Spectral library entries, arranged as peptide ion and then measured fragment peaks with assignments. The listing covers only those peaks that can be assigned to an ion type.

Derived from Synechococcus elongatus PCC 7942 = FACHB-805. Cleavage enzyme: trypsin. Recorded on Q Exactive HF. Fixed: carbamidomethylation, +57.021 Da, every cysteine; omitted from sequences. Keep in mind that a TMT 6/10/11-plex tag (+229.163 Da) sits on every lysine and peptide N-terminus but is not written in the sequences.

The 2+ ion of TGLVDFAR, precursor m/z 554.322
112.087	149	immonium R-NH3
120.081	824	immonium F
158.093	284	y1-NH3
175.119	999	y1
191.118	69	int(FA-CO)
219.113	79	int(FA)
229.130	164	y2-NH3
230.170	959	whole tag
246.156	68	y2
303.223	101	a1
331.218	105	b1
334.140	77	int(DFA)
376.199	101	y3-NH3
388.239	151	b2
393.224	935	y3
473.329	866	a3
491.225	57	y4-NH3
501.323	411	b3
600.392	165	b4
715.419	926	b5
777.426	126	y7
834.494	59	a6
862.487	119	b6
Conf.: 0.99

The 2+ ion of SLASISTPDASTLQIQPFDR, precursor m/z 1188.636
112.087	74	immonium R-NH3
120.081	129	immonium F
158.093	76	y1-NH3
175.119	876	y1
187.072	156	int(DA)
213.087	69	int(PD)
230.170	652	whole tag
242.150	83	int(LQ)
273.119	65	y2-NH3
284.124	99	int(PDA)
289.207	207	a1
317.202	743	b1
360.156	59	int(PFD)
402.292	292	a2
412.276	72	b2-H2O
430.287	670	b2
473.329	141	a3
501.324	735	b3
517.241	173	y4-NH3
534.267	367	y4
560.361	152	a4
570.345	240	b4-H2O
588.356	999	b4
645.298	63	y5-NH3
662.326	100	y5
673.445	194	a5
683.429	188	b5-H2O
701.440	359	b5
770.461	152	b6-H2O
775.410	83	y6
788.472	378	b6
861.524	71	a7
871.509	225	b7-H2O
889.520	230	b7
903.470	67	y7
1016.555	51	y8
1101.600	135	b9
1180.131	70	precursor-NH3^2
1204.632	60	y10
1275.670	458	y11
1487.751	347	y13
1588.799	59	y14
1589.802	69	y14 iso1
1675.831	194	y15
1676.834	240	y15 iso1
1875.949	75	y17
1876.951	106	y17 iso1
1946.985	50	y18
1947.988	77	y18 iso1
Conf.: 0.99